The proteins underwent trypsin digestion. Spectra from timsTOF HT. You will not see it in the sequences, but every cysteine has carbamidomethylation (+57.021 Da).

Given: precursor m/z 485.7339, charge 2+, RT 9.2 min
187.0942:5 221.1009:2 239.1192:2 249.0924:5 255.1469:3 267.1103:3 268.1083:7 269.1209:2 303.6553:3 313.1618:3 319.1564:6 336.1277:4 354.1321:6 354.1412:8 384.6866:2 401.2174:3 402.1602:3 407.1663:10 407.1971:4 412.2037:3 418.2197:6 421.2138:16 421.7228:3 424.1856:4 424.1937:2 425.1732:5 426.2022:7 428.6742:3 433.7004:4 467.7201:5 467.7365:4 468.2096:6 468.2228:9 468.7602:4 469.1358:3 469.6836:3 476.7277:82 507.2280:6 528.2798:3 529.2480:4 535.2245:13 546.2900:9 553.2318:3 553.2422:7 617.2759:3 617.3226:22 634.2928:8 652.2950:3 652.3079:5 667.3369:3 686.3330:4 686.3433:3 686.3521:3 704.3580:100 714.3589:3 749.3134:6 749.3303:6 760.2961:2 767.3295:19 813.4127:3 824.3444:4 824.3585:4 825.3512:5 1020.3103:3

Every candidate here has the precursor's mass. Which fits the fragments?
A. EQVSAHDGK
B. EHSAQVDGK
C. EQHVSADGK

Candidate B, EHSAQVDGK.

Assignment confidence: confident, 99%
Peak assignments: 319.1564 -> y3, 546.2900 -> y5, 617.3226 -> y6, 704.3580 -> y7, 421.2138 -> y8^2, 267.1103 -> b2, 354.1412 -> b3, 425.1732 -> b4, 553.2318 -> b5, 652.3079 -> b6, 767.3295 -> b7, 824.3585 -> b8, 528.2798 -> y5-H2O, 686.3433 -> y7-H2O, 412.2037 -> y8-H2O^2, 336.1277 -> b3-H2O, 407.1663 -> b4-H2O, 535.2245 -> b5-H2O, 634.2928 -> b6-H2O, 749.3134 -> b7-H2O, 476.7277 -> prec-H2O^2, 424.1937 -> int HSAQ